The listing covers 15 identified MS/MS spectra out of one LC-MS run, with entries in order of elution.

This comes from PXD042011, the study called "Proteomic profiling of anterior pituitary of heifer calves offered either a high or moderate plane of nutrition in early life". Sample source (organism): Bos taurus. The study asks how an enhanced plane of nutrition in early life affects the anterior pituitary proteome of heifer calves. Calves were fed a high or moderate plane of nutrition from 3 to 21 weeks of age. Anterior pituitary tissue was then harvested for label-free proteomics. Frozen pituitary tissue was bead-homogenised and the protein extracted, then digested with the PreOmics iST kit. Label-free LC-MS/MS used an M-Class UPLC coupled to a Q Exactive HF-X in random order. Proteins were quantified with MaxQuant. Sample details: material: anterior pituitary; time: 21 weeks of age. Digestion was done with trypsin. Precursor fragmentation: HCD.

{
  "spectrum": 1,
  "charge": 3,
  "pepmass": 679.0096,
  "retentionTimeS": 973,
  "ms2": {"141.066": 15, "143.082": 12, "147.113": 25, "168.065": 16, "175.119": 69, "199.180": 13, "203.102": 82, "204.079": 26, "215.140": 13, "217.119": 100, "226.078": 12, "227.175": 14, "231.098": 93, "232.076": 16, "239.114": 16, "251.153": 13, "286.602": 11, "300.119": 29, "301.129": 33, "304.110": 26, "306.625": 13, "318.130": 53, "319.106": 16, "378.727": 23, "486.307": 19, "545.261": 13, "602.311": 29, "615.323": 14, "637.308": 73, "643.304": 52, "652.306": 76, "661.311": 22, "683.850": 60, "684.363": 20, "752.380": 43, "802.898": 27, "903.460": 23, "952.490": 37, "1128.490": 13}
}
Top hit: TESLTHHC(cam)ALENRPLTR, 0.99
Precursor mass error: +0.2 ppm
Explained intensity: 49%
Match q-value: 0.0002
Protein's organism: Bos taurus
Ion assignments: 175.119 y_1+, 486.307 y_4+, 378.727 y_6++, 615.323 y_10++, 683.850 y_11++, 752.380 y_12++, 802.898 y_13++, 602.311 y_15+++, 231.098 b_2+, 318.130 b_3+, 300.119 b_3-H2O+, 203.102 a_2+, 204.079 internal C(cam)A-CO, 215.140 internal LT, 232.076 internal C(cam)A, 239.114 internal TH

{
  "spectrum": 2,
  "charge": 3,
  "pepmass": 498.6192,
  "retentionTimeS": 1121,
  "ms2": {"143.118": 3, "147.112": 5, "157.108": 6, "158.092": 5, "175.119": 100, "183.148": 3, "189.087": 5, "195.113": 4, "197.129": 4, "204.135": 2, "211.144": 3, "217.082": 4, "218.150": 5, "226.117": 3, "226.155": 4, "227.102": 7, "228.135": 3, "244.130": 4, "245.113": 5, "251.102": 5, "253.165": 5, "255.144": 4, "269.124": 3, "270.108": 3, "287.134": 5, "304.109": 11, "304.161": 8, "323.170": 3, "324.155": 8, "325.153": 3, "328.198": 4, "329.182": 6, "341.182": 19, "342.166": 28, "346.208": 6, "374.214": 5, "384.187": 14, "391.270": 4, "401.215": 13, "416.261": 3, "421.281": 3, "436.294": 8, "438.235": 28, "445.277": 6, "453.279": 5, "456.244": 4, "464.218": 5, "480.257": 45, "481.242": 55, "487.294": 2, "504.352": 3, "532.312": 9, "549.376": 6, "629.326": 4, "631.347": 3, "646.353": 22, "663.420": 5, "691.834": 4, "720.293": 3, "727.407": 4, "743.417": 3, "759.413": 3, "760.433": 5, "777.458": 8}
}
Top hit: KPPLLNNANSVQAK, 0.99
Precursor mass error: -0.3 ppm
Explained intensity: 18%
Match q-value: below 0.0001
Protein's organism: Bos taurus
Ion assignments: 147.112 y_1+, 218.150 y_2+, 346.208 y_3+, 445.277 y_4+, 532.312 y_5+, 646.353 y_6+, 226.155 b_2+, 436.294 b_4+, 549.376 b_5+, 663.420 b_6+, 777.458 b_7+, 328.198 y_3-H2O+, 329.182 y_3-NH3+, 629.326 y_6-NH3+, 760.433 b_7-NH3+

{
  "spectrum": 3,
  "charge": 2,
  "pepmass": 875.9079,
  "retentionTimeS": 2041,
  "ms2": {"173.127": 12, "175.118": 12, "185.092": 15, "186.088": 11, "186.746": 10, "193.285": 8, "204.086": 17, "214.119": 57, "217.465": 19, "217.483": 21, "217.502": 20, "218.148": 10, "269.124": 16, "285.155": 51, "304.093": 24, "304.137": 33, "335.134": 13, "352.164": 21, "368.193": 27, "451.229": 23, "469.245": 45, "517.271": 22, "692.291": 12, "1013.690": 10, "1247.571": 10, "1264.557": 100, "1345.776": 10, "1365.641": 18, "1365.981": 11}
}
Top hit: VNATTPSDMMSVNGQAK, 0.90
Precursor mass error: -0.8 ppm
Explained intensity: 51%
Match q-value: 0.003
Protein's organism: Bos taurus
Ion assignments: 218.148 y_2+, 517.271 y_5+, 1264.557 y_12+, 214.119 b_2+, 285.155 b_3+, 368.193 b_4-H2O+, 469.245 b_5-H2O+, 185.092 internal PS, 186.088 internal NA

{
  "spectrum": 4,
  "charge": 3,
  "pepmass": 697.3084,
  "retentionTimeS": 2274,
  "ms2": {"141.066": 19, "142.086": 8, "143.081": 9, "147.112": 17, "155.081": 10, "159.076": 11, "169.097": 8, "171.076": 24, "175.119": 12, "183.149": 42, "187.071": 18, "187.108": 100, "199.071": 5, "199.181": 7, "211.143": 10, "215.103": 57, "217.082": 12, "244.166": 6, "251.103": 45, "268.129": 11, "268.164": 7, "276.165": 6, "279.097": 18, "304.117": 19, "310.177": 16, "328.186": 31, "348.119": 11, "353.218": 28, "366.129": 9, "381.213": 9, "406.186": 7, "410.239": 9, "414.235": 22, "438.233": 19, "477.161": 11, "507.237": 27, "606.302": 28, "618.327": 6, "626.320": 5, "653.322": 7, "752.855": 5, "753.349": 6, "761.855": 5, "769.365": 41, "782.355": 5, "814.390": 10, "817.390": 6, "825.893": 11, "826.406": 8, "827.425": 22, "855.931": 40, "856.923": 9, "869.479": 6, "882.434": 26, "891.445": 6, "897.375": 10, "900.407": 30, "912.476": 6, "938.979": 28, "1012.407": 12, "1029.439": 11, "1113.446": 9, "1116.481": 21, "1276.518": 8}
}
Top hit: ADEEQKLYTDDEDDIYK, 0.90
Precursor mass error: +1.1 ppm
Explained intensity: 11%
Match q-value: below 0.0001
Protein's organism: Bos taurus
Ion assignments: 147.112 y_1+, 310.177 y_2+, 782.355 y_6+, 897.375 y_7+, 1012.407 y_8+, 1113.446 y_9+, 1276.518 y_10+, 187.071 b_2+, 814.390 b_7+, 159.076 a_2+
Probable second peptide in the scan: DYSEMYVTC(cam)AR/2 at m/z 697.79, with 175.119 y_1+, 279.097 b_2+, 366.129 b_3+, 406.186 y_3+, 507.237 y_4+, 606.302 y_5+, 769.365 y_6+, 900.407 y_7+, 1116.481 y_9+

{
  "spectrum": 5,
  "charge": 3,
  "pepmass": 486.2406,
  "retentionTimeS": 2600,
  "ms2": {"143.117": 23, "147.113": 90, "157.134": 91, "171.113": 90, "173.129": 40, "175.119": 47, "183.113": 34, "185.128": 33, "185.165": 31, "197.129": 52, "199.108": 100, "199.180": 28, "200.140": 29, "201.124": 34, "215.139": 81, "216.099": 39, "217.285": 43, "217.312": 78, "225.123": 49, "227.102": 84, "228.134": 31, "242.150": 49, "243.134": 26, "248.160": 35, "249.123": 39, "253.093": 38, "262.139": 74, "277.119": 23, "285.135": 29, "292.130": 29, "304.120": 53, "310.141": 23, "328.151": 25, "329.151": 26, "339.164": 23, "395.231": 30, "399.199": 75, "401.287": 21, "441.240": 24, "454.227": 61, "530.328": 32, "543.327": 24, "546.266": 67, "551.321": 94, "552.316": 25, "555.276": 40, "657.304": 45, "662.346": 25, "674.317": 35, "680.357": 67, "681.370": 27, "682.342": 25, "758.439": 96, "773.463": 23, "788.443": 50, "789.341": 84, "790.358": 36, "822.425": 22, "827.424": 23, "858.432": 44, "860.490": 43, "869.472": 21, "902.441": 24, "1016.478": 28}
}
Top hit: TPELNLDQFHDK, 0.99
Precursor mass error: +0.4 ppm
Explained intensity: 30%
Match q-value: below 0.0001
Protein's organism: Bos taurus
Ion assignments: 147.113 y_1+, 262.139 y_2+, 399.199 y_3+, 546.266 y_4+, 674.317 y_5+, 902.441 y_7+, 1016.478 y_8+, 199.108 b_2+, 328.151 b_3+, 441.240 b_4+, 555.276 b_5+, 657.304 y_5-NH3+, 329.151 y_5-NH3++, 310.141 b_3-H2O+, 171.113 a_2+, 454.227 internal PELN, 682.342 internal PELNLD

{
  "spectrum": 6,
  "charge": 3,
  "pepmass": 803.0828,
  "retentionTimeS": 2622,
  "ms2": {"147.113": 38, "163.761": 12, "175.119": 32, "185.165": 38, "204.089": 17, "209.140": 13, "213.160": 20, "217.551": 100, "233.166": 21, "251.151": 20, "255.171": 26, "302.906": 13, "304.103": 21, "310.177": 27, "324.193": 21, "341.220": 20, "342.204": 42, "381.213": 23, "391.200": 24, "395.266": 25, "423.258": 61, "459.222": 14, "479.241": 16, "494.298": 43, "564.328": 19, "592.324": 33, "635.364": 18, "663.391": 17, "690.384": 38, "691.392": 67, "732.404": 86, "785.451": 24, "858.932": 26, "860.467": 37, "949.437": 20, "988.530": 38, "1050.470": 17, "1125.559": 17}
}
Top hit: LVQNHVPSYPFHQQPPTYVR, 0.99
Precursor mass error: +1.4 ppm
Explained intensity: 41%
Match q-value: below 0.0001
Protein's organism: Bos taurus
Ion assignments: 175.119 y_1+, 635.364 y_5+, 732.404 y_6+, 860.467 y_7+, 988.530 y_8+, 858.932 y_14++, 213.160 b_2+, 341.220 b_3+, 592.324 b_5+, 691.392 b_6+, 324.193 b_3-NH3+, 185.165 a_2+, 564.328 a_5+, 479.241 internal VQNH

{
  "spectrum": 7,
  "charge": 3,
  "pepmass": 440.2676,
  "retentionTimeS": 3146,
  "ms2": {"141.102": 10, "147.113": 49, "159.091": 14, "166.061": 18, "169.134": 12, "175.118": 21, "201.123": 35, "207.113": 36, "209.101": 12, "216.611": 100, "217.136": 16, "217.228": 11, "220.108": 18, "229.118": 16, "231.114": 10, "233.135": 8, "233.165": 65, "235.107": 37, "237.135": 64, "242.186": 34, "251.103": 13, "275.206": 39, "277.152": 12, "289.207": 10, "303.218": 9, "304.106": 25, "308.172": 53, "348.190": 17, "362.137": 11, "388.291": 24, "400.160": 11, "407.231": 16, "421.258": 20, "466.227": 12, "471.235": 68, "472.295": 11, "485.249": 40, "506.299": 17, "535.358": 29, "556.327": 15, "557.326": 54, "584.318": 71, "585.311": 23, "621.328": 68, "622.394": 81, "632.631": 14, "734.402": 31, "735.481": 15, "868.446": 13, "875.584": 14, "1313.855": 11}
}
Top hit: VHAYIISFLKK, 0.99
Precursor mass error: +0.1 ppm
Explained intensity: 39%
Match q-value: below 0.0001
Protein's organism: Bos taurus
Ion assignments: 147.113 y_1+, 275.206 y_2+, 388.291 y_3+, 535.358 y_4+, 622.394 y_5+, 735.481 y_6+, 237.135 b_2+, 308.172 b_3+, 471.235 b_4+, 584.318 b_5+, 556.327 a_5+, 348.190 internal AYI, 485.249 internal HAYI

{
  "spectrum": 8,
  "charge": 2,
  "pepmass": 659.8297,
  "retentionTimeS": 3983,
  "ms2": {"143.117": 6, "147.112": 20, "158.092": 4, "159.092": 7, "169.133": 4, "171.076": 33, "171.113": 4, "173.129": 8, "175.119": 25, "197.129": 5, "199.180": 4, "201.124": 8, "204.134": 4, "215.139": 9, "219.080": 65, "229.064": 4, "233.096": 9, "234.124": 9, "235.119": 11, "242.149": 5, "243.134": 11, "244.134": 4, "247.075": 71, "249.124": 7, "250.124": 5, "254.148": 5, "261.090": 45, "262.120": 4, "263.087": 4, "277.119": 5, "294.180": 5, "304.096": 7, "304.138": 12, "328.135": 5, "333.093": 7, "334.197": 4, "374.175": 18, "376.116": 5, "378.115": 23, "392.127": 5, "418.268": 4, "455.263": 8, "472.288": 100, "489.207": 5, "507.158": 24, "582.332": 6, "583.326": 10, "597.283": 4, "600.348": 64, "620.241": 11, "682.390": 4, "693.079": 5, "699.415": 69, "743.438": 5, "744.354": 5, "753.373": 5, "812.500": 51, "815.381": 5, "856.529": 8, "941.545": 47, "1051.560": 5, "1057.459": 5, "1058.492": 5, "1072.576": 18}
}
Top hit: DMMELVQPSIR, 0.99
Precursor mass error: +2.1 ppm
Explained intensity: 74%
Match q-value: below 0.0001
Protein's organism: Bos taurus
Ion assignments: 175.119 y_1+, 472.288 y_4+, 600.348 y_5+, 699.415 y_6+, 812.500 y_7+, 941.545 y_8+, 1072.576 y_9+, 247.075 b_2+, 378.115 b_3+, 507.158 b_4+, 620.241 b_5+, 158.092 y_1-NH3+, 455.263 y_4-NH3+, 582.332 y_5-H2O+, 583.326 y_5-NH3+, 682.390 y_6-NH3+, 229.064 b_2-H2O+, 219.080 a_2+, 173.129 internal SI-CO, 201.124 internal SI, 215.139 internal EL-CO, 233.096 internal ME-CO, 243.134 internal EL, 261.090 internal ME, 263.087 internal MM, 374.175 internal MEL

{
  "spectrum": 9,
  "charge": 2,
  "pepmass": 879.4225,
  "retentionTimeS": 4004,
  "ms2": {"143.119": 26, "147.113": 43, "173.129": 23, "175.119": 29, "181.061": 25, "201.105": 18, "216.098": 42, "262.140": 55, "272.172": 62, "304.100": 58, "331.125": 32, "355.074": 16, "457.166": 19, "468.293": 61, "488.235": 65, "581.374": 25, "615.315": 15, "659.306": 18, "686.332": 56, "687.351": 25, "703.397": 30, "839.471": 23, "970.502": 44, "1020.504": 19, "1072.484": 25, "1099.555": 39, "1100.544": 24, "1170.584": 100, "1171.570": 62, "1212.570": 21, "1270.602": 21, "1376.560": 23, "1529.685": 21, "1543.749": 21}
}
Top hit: SQDSGIAEMEELPVPR, 0.99
Precursor mass error: +0.2 ppm
Explained intensity: 42%
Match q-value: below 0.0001
Protein's organism: Bos taurus
Ion assignments: 175.119 y_1+, 272.172 y_2+, 468.293 y_4+, 581.374 y_5+, 839.471 y_7+, 970.502 y_8+, 1099.555 y_9+, 1170.584 y_10+, 216.098 b_2+, 331.125 b_3+, 659.306 b_7+, 457.166 b_5-H2O+

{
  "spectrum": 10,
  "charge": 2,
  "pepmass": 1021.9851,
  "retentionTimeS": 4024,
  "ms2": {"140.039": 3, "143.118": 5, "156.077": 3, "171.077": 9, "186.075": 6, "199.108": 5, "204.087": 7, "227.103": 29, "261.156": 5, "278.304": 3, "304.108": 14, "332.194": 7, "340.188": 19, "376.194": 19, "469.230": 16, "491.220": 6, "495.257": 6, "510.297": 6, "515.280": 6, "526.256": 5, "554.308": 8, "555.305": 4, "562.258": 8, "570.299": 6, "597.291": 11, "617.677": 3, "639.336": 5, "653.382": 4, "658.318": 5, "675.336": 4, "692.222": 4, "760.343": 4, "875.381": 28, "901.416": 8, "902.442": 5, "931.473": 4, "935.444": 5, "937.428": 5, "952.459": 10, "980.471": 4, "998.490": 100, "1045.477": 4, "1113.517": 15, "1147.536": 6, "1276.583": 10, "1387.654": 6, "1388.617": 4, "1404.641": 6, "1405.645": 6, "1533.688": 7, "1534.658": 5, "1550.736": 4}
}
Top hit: GIPELEQYDPPELADGSGR, 0.99
Precursor mass error: -1.8 ppm
Explained intensity: 60%
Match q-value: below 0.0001
Protein's organism: Bos taurus
Ion assignments: 376.194 y_4+, 491.220 y_5+, 562.258 y_6+, 675.336 y_7+, 998.490 y_10+, 1113.517 y_11+, 1276.583 y_12+, 1404.641 y_13+, 1533.688 y_14+, 510.297 b_5+, 639.336 b_6+, 1045.477 b_9+, 658.318 y_7-NH3+, 980.471 y_10-H2O+, 143.118 a_2+, 199.108 internal PE-CO, 227.103 internal PE, 340.188 internal IPE, 469.230 internal PELE, 597.291 internal PELEQ, 1405.645 y_13+ M+1

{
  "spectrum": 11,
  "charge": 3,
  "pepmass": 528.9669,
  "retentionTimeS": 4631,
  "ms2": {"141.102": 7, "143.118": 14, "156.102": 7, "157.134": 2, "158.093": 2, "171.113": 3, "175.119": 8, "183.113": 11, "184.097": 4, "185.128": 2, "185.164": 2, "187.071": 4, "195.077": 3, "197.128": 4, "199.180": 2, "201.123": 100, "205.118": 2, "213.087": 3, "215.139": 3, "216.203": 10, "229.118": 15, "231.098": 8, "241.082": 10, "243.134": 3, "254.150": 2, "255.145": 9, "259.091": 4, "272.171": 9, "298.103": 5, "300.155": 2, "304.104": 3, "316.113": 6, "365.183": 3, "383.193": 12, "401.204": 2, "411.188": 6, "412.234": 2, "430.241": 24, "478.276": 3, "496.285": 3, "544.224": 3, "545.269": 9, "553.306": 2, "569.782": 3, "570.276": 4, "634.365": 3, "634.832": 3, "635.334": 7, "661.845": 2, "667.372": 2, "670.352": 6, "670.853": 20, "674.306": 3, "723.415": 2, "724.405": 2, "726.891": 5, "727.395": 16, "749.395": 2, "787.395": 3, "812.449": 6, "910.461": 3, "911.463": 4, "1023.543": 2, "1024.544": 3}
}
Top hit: RLPEINLDGVVGFR, 0.90
Precursor mass error: +0.3 ppm
Explained intensity: 6%
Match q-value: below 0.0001
Protein's organism: Bos taurus
Ion assignments: 175.119 y_1+, 478.276 y_4+, 634.365 y_6+, 749.395 y_7+, 496.285 b_4+, 723.415 b_6+, 158.093 y_1-NH3+

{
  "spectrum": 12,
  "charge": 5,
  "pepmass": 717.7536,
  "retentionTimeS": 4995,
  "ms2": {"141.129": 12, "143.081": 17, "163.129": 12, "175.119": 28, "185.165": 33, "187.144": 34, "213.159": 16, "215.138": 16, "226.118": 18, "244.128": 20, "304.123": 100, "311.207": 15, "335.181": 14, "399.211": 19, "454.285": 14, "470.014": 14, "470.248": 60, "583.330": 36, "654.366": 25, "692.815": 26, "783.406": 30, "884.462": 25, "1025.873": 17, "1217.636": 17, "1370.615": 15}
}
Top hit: AATIC(cam)ASSHQFLSTHYDLHNLYGLTEALASHR, 0.90
Precursor mass error: +1.4 ppm
Explained intensity: 55%
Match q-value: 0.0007
Protein's organism: Bos taurus
Ion assignments: 175.119 y_1+, 399.211 y_3+, 470.248 y_4+, 583.330 y_5+, 654.366 y_6+, 783.406 y_7+, 884.462 y_8+, 1217.636 y_11+, 143.081 b_2+, 244.128 b_3+, 226.118 b_3-H2O+, 187.144 internal TI-CO, 215.138 internal TI

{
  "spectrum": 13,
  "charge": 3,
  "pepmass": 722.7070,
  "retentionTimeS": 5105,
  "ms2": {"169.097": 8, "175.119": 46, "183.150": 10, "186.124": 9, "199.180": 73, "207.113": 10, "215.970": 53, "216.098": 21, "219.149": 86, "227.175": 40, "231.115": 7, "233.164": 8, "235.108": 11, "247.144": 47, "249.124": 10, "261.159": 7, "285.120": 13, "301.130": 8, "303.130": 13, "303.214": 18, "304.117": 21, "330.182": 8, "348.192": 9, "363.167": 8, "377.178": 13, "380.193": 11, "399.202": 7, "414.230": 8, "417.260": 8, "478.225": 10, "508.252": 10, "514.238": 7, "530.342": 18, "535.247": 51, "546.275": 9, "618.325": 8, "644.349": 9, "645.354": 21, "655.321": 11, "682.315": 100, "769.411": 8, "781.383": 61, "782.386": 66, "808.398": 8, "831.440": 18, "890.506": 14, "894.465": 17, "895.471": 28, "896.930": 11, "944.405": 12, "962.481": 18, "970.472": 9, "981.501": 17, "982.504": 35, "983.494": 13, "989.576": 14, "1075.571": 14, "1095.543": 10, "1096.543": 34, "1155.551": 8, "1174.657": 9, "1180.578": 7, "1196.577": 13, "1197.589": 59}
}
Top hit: LLFSGASDNSVIMWDIGGRK, 0.90
Precursor mass error: +2.4 ppm
Explained intensity: 18%
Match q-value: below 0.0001
Protein's organism: Bos taurus
Ion assignments: 303.214 y_2+, 417.260 y_4+, 530.342 y_5+, 831.440 y_7+, 962.481 y_8+, 1075.571 y_9+, 1174.657 y_10+, 896.930 y_17++, 970.472 y_18++, 227.175 b_2+, 199.180 a_2+
Probable second peptide in the scan: VFTNSLVFGTSDR/2 at m/z 721.87, with 175.119 y_1+, 247.144 b_2+, 348.192 b_3+, 377.178 y_3+, 478.225 y_4+, 535.247 y_5+, 682.315 y_6+, 781.383 y_7+, 894.465 y_8+, 981.501 y_9+, 1095.543 y_10+

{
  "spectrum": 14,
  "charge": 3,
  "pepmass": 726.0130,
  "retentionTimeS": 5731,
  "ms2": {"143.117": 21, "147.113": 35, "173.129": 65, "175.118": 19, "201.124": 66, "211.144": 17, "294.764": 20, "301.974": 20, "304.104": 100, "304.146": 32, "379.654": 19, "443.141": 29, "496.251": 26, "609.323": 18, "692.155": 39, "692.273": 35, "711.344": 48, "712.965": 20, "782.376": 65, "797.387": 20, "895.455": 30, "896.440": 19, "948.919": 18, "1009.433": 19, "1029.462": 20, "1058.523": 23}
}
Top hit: SLTPDDDVFQYLANTYASR, 0.90
Precursor mass error: +2.4 ppm
Explained intensity: 44%
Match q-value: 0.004
Protein's organism: Bos taurus
Ion assignments: 175.118 y_1+, 496.251 y_4+, 711.344 y_6+, 782.376 y_7+, 895.455 y_8+, 1058.523 y_9+, 201.124 b_2+, 173.129 a_2+, 443.141 internal PDDD

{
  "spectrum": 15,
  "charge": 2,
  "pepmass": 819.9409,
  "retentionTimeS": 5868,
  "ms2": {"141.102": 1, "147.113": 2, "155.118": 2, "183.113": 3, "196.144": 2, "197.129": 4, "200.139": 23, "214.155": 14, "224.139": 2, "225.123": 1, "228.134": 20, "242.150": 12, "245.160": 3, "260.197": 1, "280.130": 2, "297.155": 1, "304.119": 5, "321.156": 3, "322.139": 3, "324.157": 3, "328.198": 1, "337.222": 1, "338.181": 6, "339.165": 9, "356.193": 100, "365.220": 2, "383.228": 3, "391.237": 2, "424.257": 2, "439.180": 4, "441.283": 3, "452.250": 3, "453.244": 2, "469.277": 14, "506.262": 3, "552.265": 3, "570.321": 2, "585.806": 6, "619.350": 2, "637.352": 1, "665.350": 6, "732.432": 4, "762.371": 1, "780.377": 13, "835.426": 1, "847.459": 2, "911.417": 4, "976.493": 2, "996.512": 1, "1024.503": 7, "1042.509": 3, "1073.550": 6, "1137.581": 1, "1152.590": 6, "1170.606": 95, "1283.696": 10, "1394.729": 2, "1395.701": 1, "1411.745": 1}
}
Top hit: NLQIPPEDLIDMLK, 0.99
Precursor mass error: -1.6 ppm
Explained intensity: 82%
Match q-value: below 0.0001
Protein's organism: Bos taurus
Ion assignments: 147.113 y_1+, 260.197 y_2+, 391.237 y_3+, 506.262 y_4+, 619.350 y_5+, 732.432 y_6+, 847.459 y_7+, 976.493 y_8+, 1073.550 y_9+, 1170.606 y_10+, 585.806 y_10++, 1283.696 y_11+, 1411.745 y_12+, 228.134 b_2+, 356.193 b_3+, 469.277 b_4+, 1152.590 y_10-H2O+, 1394.729 y_12-NH3+, 338.181 b_3-H2O+, 339.165 b_3-NH3+, 452.250 b_4-NH3+, 200.139 a_2+, 328.198 a_3+, 441.283 a_4+, 214.155 internal LQ-CO, 242.150 internal LQ, 324.157 internal PPE, 439.180 internal PPED, 552.265 internal PPEDL, 665.350 internal PPEDLI